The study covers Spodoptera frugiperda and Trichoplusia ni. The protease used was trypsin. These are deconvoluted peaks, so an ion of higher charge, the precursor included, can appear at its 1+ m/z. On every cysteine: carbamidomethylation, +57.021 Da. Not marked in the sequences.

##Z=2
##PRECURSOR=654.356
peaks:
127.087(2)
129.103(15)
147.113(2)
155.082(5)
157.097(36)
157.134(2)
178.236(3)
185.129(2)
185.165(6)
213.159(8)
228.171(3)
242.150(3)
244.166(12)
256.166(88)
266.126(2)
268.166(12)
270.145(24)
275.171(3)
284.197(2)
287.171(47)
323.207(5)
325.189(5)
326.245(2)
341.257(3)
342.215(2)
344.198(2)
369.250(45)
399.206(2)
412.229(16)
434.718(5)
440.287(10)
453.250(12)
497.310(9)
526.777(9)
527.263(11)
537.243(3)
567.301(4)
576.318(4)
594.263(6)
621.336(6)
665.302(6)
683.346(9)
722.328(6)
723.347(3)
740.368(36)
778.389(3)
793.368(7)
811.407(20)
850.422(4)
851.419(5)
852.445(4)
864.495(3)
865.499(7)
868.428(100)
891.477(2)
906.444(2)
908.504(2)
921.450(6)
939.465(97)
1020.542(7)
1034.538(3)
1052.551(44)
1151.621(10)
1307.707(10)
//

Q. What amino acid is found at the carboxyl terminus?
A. Lysine, written K.

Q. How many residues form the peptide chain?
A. Length: 13 residues.

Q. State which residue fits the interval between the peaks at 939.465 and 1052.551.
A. Gap 113.086: leucine or isoleucine (L/I), residue mass 113.084.

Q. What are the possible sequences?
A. [Carbamyl]-IVLAGAGGVDHQK
Chance of being right: 85%

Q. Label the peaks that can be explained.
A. y9 868.428, y10 939.465, b2 256.166, b3 369.250, y11 1052.551, y7 740.368, b1 157.097, y8 811.407, y3 412.229, a1 129.103, y4 527.263, prec 1307.707, b4 440.287, y12 1151.621, y6 683.346, y11(2+) 526.777, b5 497.310, internal VL 213.159, y10-18 921.450, internal VL-28 185.165, y9(2+) 434.718, y9-18 850.422, y12-18(2+) 567.301, y12(2+) 576.318, y11-18 1034.538, y2 275.171, a3 341.257, y7-17 723.347, a2 228.171, internal LAG 242.150, internal VLA 284.197, y1 147.113, internal HQ 266.126, internal LA-28 157.134, internal LA 185.129